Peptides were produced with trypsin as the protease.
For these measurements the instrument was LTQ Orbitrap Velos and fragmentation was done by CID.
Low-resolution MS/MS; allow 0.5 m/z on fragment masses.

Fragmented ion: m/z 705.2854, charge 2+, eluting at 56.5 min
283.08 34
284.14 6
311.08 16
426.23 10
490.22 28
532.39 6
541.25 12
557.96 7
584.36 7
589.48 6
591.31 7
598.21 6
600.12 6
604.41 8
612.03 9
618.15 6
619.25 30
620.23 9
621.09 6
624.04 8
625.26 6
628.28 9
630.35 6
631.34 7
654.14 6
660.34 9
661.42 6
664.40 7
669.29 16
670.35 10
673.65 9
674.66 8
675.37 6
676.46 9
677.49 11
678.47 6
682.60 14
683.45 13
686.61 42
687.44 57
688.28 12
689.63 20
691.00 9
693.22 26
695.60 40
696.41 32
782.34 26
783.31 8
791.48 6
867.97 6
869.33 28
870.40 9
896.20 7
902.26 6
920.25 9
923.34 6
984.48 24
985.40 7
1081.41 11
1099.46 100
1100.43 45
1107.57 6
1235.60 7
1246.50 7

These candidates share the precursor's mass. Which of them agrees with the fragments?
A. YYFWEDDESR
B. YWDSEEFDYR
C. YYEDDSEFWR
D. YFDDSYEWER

Candidate D, YFDDSYEWER. Matched b and y ions by option: 6 for A, 4 for B, 5 for C and 15 for D.

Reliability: 99%
Assigned peaks: 283.08 = a2, 311.08 = b2, 426.23 = b3, 490.22 = y3, 541.25 = b4, 619.25 = y4, 620.23 = y4 isotope, 624.04 = y9 2+, 628.28 = b5, 782.34 = y5, 783.31 = y5 isotope, 869.33 = y6, 870.40 = y6 isotope, 902.26 = b7-H2O, 920.25 = b7, 984.48 = y7, 985.40 = y7 isotope, 1081.41 = y8-H2O, 1099.46 = y8, 1100.43 = y8 isotope, 1246.50 = y9